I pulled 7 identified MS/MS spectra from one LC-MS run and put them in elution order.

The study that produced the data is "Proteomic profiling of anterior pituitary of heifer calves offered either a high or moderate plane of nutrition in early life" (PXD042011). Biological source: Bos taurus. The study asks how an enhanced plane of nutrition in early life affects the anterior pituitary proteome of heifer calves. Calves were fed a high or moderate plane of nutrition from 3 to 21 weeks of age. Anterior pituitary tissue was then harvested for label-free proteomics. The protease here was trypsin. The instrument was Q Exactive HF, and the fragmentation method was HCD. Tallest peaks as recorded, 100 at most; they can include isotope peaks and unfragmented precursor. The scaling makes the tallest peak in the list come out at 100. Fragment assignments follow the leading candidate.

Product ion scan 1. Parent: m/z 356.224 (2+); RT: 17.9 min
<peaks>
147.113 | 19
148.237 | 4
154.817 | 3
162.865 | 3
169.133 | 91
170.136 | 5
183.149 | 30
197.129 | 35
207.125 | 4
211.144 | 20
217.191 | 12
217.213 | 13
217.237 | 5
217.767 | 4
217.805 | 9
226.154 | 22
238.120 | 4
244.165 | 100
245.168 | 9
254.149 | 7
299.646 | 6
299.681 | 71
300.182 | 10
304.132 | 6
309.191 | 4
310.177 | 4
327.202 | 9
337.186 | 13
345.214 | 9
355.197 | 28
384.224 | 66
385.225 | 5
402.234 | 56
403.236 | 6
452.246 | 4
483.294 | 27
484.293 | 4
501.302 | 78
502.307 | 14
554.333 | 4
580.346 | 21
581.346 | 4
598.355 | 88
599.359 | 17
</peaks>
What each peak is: 147.113: y1, 169.133: int. PV-CO, 170.136: int. PV-CO iso1, 183.149: a2, 197.129: int. PV, 211.144: b2, 226.154: y2-H2O, 244.165: y2, 245.168: y2 iso1, 254.149: int. PVG, 299.681: y6^2, 300.182: y6^2 iso1, 327.202: y3-H2O, 345.214: y3, 355.197: int. PVGT, 384.224: y4-H2O, 385.225: y4-H2O iso1, 402.234: y4, 403.236: y4 iso1, 483.294: y5-H2O, 484.293: y5-H2O iso1, 501.302: y5, 502.307: y5 iso1, 580.346: y6-H2O, 581.346: y6-H2O iso1, 598.355: y6, 599.359: y6 iso1
Interpretation: LPVGTPK
Confidence: very high
Other contenders: none
Elemental formula: C33H58N8O9; Monoisotopic mass: 710.4327 Da; Species: Bos taurus

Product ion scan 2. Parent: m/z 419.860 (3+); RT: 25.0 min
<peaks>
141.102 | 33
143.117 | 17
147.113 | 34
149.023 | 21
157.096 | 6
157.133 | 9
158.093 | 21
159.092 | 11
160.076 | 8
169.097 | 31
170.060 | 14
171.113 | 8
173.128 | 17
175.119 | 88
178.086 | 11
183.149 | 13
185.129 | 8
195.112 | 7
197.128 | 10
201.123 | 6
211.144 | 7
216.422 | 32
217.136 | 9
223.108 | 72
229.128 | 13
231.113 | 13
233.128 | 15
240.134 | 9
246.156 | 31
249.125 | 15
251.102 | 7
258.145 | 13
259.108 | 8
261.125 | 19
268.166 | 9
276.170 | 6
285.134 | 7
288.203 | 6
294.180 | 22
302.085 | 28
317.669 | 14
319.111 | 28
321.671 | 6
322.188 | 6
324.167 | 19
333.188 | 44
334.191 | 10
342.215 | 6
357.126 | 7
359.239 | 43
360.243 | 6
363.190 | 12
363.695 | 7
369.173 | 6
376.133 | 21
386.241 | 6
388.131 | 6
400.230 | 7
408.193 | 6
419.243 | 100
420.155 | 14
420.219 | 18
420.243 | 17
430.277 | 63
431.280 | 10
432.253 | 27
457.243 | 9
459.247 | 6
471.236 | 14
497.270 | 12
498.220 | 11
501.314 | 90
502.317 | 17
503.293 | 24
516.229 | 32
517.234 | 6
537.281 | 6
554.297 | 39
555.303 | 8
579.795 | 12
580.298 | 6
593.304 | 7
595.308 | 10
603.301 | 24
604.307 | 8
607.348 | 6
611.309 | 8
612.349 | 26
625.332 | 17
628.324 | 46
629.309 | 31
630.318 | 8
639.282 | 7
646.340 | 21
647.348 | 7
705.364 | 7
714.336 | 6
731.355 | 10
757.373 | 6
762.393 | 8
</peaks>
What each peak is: 158.093: y1-NH3, 175.119: y1, 223.108: a2, 251.102: b2, 322.188: y2, 459.247: y3, 603.301: y5, 604.307: y5 iso1, 714.336: y6-NH3, 731.355: y6
Interpretation: SYEFQGSHFR
Confidence: high
Other contenders: none
Elemental formula: C57H76N16O17; Monoisotopic mass: 1256.5574 Da; Species: Bos taurus

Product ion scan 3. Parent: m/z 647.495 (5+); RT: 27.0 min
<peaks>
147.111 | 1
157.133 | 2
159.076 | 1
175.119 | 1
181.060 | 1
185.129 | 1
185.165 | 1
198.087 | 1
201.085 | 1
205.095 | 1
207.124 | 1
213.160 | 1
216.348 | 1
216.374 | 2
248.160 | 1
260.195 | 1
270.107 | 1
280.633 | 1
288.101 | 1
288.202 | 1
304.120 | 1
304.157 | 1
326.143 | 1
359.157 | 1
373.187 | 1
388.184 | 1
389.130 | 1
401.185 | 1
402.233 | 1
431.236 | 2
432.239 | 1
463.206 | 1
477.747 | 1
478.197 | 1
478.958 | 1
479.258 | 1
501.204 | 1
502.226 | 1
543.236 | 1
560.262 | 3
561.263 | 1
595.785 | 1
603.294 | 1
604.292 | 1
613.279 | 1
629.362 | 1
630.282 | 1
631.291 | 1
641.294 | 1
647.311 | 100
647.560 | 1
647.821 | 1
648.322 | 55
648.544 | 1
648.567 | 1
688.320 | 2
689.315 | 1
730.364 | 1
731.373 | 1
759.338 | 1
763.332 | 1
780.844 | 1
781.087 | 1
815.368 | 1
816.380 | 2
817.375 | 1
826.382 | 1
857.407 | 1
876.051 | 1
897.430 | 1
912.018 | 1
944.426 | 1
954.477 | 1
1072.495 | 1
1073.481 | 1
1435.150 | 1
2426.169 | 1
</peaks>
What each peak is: 157.133: a2, 175.119: y1, 185.129: b2, 280.633: y4^2, 326.143: int. SHT, 359.157: int. AEAS, 463.206: y3, 543.236: y4-NH3, 560.262: y4, 561.263: y4 iso1, 688.320: y6, 816.380: y8, 944.426: y9, 1072.495: y11
Interpretation: LAEASHTC[+57.0215]GRPPEDFC[+57.0215]PHVGAQGAGAPC[+57.0215]QR
Confidence: high
Other contenders: none
Elemental formula: C133H205N45O44S3; Monoisotopic mass: 3232.4349 Da; Species: Bos taurus

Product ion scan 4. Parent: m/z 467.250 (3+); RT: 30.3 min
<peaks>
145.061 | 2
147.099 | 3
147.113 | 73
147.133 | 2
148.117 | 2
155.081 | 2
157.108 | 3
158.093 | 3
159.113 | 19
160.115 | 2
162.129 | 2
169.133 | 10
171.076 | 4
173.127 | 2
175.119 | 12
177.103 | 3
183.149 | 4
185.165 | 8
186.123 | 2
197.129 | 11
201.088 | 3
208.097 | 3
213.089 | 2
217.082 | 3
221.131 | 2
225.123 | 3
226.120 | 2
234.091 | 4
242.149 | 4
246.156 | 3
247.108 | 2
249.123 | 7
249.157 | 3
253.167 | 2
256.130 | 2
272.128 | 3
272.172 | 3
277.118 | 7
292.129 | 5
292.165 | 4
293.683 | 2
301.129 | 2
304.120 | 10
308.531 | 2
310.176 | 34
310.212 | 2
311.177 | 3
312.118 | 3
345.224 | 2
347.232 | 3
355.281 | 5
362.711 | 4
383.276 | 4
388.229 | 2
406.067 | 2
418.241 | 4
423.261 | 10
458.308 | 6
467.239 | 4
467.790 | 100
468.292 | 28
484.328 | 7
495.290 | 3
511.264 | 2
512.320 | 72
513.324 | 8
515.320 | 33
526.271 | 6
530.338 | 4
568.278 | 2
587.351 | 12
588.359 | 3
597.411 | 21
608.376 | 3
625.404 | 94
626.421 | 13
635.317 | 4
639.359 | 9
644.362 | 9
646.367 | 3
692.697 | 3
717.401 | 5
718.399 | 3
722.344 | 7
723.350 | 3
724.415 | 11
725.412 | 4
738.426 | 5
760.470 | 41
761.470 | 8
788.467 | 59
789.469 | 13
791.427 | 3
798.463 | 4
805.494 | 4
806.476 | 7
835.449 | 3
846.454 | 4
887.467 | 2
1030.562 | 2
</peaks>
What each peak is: 157.108: y1-H2O, 158.093: y1-NH3, 175.119: y1, 225.123: b2-NH3, 242.149: b2, 246.156: y2, 345.224: y3, 362.711: y6^2, 458.308: y4, 587.351: y5, 588.359: y5 iso1, 635.317: y11-NH3^2, 724.415: y6, 725.412: y6 iso1, 887.467: y7
Interpretation: LQEAAYHELVAR
Confidence: high
Other contenders: none
Elemental formula: C62H98N18O19; Monoisotopic mass: 1398.7256 Da; Species: Bos taurus

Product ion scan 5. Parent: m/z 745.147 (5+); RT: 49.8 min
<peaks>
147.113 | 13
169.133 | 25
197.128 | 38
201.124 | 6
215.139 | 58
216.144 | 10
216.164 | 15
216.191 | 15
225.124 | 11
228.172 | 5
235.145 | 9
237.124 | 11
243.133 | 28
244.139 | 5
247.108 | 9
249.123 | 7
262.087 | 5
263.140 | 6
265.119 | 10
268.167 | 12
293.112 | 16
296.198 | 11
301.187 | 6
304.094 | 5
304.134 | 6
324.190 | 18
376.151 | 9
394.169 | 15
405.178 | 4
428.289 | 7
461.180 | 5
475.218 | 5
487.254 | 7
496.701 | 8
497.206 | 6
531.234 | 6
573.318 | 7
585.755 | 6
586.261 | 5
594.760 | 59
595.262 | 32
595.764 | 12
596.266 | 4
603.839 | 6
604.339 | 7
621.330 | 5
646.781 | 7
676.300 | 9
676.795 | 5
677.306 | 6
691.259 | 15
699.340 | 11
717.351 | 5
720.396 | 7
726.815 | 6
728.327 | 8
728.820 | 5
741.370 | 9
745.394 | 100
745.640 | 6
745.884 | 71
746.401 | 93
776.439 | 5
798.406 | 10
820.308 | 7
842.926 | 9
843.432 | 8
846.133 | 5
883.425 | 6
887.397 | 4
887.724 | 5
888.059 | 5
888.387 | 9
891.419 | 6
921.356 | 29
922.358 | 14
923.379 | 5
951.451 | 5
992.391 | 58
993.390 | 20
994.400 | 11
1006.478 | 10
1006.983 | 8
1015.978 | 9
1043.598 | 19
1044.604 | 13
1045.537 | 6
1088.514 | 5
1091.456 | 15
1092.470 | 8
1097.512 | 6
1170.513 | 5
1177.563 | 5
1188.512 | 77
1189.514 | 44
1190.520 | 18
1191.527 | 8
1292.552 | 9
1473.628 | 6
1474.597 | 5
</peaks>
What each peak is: 147.113: y1, 169.133: int. VP-CO, 197.128: int. VP, 201.124: int. TV, 215.139: a2, 216.144: a2 iso1, 225.124: b2-H2O, 228.172: int. VK, 235.145: int. VY-CO, 237.124: int. YT-CO, 243.133: b2, 244.139: b2 iso1, 247.108: int. YT-H2O, 263.140: int. VY, 265.119: int. YT, 268.167: int. PVA, 293.112: int. YE, 324.190: b3-H2O, 394.169: y3, 428.289: int. TVKV, 461.180: y7^2, 487.254: b4-H2O, 496.701: y8^2, 497.206: y8^2 iso1, 531.234: y4, 585.755: y10-H2O^2, 586.261: y10-H2O^2 iso1, 594.760: y10^2, 595.262: y10^2 iso1, 595.764: y10^2 iso2, 596.266: y10^2 iso3, 676.300: y11^2, 691.259: y5, 717.351: b6-H2O, 726.815: y12^2, 820.308: y6, 921.356: y7, 922.358: y7 iso1, 992.391: y8, 993.390: y8 iso1, 994.400: y8 iso2, 1091.456: y9, 1170.513: y10-H2O, 1177.563: b21-NH3^2, 1188.512: y10, 1189.514: y10 iso1, 1190.520: y10 iso2, 1191.527: y10 iso3
Interpretation: ELVYETVKVPGC[+57.0215]AHHADSLYTYPVATEC[+57.0215]HC[+57.0215]SK
Confidence: high
Other contenders: none
Elemental formula: C162H245N43O52S3; Monoisotopic mass: 3720.7011 Da; Species: Bos taurus

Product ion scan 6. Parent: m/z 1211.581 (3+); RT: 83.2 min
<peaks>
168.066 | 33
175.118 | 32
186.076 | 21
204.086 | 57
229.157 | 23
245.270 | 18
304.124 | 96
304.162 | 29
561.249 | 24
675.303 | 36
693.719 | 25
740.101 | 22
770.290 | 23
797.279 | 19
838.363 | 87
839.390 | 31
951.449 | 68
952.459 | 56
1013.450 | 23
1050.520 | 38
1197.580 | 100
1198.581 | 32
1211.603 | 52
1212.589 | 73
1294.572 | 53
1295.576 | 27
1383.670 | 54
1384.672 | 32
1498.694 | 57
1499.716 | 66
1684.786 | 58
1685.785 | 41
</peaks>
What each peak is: 175.118: y1, 304.162: y2, 561.249: y4, 675.303: y5, 770.290: b6, 838.363: y6, 951.449: y7, 952.459: y7 iso1, 1050.520: y8, 1197.580: y9, 1198.581: y9 iso1, 1294.572: b11, 1295.576: b11 iso1, 1383.670: y11, 1384.672: y11 iso1, 1498.694: y12, 1684.786: y14, 1685.785: y14 iso1
Interpretation: EC[+57.0215]LHDDSRPALPSTQQLSVDSVFVLYNQEER
Confidence: high
Other contenders: none
Elemental formula: C155H242N44O55S; Monoisotopic mass: 3631.7213 Da; Species: Bos taurus

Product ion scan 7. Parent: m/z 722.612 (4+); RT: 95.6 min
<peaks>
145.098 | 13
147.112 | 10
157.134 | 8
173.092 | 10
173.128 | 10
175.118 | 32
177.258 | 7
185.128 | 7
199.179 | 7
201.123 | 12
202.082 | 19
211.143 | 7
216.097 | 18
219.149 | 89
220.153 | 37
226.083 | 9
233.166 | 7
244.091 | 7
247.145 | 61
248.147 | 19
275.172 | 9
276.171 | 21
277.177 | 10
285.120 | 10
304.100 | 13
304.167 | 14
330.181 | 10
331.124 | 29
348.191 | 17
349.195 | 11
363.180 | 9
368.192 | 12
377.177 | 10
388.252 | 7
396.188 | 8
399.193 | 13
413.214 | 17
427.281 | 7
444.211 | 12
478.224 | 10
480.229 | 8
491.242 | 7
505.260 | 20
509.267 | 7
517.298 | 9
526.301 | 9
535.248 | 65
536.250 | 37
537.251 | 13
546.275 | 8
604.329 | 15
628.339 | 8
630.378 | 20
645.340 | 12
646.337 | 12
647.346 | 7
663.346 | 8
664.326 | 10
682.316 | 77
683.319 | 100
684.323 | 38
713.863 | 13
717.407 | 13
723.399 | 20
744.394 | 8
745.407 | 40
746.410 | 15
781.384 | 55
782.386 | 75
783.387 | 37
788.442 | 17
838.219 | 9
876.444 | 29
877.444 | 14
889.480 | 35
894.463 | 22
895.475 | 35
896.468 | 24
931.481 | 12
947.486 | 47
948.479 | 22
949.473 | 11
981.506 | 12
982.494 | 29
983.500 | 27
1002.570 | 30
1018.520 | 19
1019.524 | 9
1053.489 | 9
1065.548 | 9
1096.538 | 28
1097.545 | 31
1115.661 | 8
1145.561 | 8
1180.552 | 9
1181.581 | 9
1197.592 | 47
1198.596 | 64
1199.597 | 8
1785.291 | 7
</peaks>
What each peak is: 147.112: y1, 275.172: y2, 388.252: y3, 396.188: b5-NH3, 413.214: b5, 509.267: b6-NH3, 517.298: y4, 526.301: b6, 630.378: y5, 744.394: y13^2, 745.407: y6, 746.410: y6 iso1, 876.444: y7, 877.444: y7 iso1, 947.486: y8, 1018.520: y9, 1019.524: y9 iso1, 1181.581: y20^2
Interpretation: AGQGVLTEEEEKELENLAAMDLELQK
Confidence: high
Other contenders: none
Elemental formula: C122H203N31O47S; Monoisotopic mass: 2886.4168 Da; Species: Bos taurus
Looks chimeric with: VFTNSLVFGTSDR/2 at m/z 721.87, with 175.118: y1, 247.145: b2, 348.191: b3, 377.177: y3, 478.224: y4, 535.248: y5, 682.316: y6, 781.384: y7, 894.463: y8, 981.506: y9